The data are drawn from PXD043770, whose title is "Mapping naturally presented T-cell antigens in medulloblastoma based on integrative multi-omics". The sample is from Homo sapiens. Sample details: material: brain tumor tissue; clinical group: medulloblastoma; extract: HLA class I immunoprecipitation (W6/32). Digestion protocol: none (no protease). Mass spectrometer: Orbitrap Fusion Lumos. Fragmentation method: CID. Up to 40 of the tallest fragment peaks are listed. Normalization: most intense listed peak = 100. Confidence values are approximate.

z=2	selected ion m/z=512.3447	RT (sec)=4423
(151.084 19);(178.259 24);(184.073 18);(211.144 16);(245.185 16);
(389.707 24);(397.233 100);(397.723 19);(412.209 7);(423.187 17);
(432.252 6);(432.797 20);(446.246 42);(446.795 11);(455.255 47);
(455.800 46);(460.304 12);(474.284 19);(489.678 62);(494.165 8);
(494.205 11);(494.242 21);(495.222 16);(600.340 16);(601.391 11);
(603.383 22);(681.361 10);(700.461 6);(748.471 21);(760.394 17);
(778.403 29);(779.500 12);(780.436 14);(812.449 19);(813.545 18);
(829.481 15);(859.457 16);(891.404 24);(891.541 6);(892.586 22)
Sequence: LPLVKEVLL
Confidence: confident, 99%
Modifications: none
Protein match: Cleavage and polyadenylation specificity factor subunit 1 (CPSF1, Q10570)
Residues: 843-851
Residues the ladder does not order: K5-V7
Peak labels:
m/z 211.144: b2
m/z 245.185: y2
m/z 446.795: b8++
m/z 455.800: y8++
m/z 601.391: y5
m/z 700.461: y6
m/z 779.500: b7
m/z 813.545: y7
m/z 892.586: b8